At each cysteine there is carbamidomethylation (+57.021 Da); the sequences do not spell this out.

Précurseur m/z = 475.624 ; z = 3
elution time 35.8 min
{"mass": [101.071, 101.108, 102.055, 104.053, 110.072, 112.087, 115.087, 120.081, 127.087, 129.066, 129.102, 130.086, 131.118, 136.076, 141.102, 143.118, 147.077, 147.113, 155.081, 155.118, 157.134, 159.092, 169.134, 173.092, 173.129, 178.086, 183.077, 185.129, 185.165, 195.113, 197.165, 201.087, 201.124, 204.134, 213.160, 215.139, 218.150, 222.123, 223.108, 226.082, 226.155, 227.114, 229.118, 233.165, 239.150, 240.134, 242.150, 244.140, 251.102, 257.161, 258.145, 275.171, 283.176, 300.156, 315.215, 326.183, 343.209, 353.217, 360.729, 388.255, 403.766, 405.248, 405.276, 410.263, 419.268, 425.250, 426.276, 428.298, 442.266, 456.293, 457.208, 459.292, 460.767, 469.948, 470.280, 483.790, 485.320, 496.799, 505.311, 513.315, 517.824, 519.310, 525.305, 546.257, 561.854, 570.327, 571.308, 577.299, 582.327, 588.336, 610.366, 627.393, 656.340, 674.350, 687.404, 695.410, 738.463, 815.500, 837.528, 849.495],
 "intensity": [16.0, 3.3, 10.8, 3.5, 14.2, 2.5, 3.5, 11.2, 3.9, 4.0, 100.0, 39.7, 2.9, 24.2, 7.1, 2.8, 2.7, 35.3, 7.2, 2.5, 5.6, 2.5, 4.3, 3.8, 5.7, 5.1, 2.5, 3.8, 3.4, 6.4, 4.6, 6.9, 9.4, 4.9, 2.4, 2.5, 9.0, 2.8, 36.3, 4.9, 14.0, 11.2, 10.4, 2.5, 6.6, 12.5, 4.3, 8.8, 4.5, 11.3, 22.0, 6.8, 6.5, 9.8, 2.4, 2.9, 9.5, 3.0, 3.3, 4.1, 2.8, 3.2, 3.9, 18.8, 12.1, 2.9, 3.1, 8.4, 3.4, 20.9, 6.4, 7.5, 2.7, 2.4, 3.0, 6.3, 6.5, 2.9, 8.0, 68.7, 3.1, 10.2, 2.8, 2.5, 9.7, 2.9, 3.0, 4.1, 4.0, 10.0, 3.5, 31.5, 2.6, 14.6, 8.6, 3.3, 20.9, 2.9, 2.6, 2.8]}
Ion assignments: 147.113 (y1 +K), 275.171 (y2 +Q), 388.255 (y3 +L), 459.292 (y4 +A), 588.336 (y5 +E), 687.404 (y6 +V), 815.500 (y7 +K), 244.140 (b2 +SR), 343.209 (b3 +V), 456.293 (b4 +L), 513.315 (b5 +G), 257.161 (b5++), 610.366 (b6 +P), 738.463 (b7 +K), 837.528 (b8 +V), 419.268 (b8++), 483.790 (b9++ +E), 519.310 (b10++ +A), 129.102 (y1-H2O), 130.086 (y1-NH3), 258.145 (y2-NH3), 442.266 (y4-NH3), 570.327 (y5-H2O), 571.308 (y5-NH3), 227.114 (b2-NH3), 326.183 (b3-NH3), 360.729 (b7-H2O++), 410.263 (b8-H2O++), 315.215 (a3), 428.298 (a4), 485.320 (a5), 469.948 (p-NH3+++), 283.176 (int(GPK)), 300.156 (int(VEA)), 525.305 (int(PKVEA)), 101.071 (Q immonium), 101.108 (K immonium), 102.055 (E immonium), 112.087 (R-NH3 immonium), 470.280 (p-NH3+++ iso1)
Plausible peptides:
  SRVLGPKVEALQK (secure)
Chemical formula: C63H113N19O18
Calculated mass: 1423.8511 Da
Explained intensity: 58%
Organism: Mus musculus
Precursor neutral mass: 1423.850 Da
Order not fixed by the main ion series: S1-R2

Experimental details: Species sampled: Mus musculus. Recorded for this sample: fraction: SAX fraction pH 11. Digestion protease: trypsin. For these spectra the fragmentation method was HCD.